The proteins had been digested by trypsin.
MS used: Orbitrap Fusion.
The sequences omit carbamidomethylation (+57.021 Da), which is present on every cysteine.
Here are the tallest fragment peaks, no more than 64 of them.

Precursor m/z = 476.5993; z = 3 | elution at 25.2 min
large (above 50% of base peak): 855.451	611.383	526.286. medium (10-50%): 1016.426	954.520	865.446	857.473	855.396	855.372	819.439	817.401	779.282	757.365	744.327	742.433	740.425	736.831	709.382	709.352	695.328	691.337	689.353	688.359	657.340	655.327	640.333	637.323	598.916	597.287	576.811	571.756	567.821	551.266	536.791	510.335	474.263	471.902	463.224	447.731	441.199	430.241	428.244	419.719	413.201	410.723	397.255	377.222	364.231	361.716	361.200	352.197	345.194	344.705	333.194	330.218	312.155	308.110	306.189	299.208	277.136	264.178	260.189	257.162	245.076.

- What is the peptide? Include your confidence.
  {"FKTPVDETLHLK": "99%"}

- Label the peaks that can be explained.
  {"y(3)": 397.255, "y(4)": 510.335, "y(5)": 611.383, "y(6)": 740.425, "y(7)": 855.451, "y(8)": 954.520, "y(9)(2+)": 526.286, "y(10)(2+)": 576.811, "b(4)": 474.263, "b(6)": 688.359, "b(7)": 817.401, "y(6)-H2O(2+)": 361.716, "y(7)-NH3(2+)": 419.719, "int. PVD": 312.155, "int. TLH": 352.197, "int. LHL": 364.231, "int. TPVD": 413.201, "int. PVDETL": 655.327}